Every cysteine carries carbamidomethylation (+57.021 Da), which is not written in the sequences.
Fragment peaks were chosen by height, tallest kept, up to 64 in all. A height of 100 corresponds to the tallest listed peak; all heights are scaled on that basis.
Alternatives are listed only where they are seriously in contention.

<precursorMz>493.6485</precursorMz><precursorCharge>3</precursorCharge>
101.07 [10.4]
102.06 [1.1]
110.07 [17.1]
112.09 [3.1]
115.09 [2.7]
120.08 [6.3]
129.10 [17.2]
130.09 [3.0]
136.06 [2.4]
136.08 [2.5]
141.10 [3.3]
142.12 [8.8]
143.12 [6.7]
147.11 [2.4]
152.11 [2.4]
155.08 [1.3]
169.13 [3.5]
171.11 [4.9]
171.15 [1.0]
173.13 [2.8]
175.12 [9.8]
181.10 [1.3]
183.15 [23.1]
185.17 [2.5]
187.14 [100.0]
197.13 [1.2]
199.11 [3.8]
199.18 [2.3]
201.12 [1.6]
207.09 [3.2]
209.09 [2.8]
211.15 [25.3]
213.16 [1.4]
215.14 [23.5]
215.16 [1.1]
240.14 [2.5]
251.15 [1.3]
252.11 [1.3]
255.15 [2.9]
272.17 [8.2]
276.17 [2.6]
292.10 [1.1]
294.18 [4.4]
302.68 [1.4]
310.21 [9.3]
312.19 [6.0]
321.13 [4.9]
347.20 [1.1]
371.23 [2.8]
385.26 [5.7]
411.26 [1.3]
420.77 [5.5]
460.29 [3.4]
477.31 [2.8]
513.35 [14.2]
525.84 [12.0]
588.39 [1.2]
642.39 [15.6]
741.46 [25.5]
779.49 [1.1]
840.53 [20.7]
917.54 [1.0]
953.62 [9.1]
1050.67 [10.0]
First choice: TLLTPLVVEKLPR
Confidence: 99%
Molecular formula: C69H123N17O18; Precursor mass error: +0.3 ppm; Explained intensity: 74%; Backbone bonds with an ion: 10 of 12; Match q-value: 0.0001; Source protein: Ribosomal protein L14 (NCU00634, Q7SI18)
Peak assignments: 102.06: immonium E, 112.09: immonium R-NH3, 171.11: TP-CO internal, 175.12: y1, 181.10: TP-H2O internal, 183.15: PL-CO internal, 185.17: LV-CO internal, 187.14: a2, 197.13: b2-H2O, 199.11: TP internal, 211.15: PL internal, 213.16: LV internal, 215.14: b2, 255.15: y2-NH3, 272.17: y2, 294.18: LTP-H2O internal, 310.21: b3-H2O, 312.19: LTP internal, 371.23: y6²⁺, 385.26: y3, 411.26: b4-H2O, 420.77: y7²⁺, 477.31: y8²⁺, 513.35: y4, 525.84: y9²⁺, 642.39: y5, 741.46: y6, 840.53: y7, 953.62: y8, 1050.67: y9

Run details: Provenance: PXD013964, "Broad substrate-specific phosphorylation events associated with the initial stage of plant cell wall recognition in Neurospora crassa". Taxonomy: Neurospora crassa. Conditions of this sample: strain: FGSC 2489; genotype: wild type; medium: Vogel's salts, pre-grown on 2% sucrose; treatment: D-xylose; dose: 2 mM; time: 2 minute; extract: IMAC phosphopeptide enrichment. Peptides were generated by digestion with trypsin. Instrument for these spectra: Q Exactive.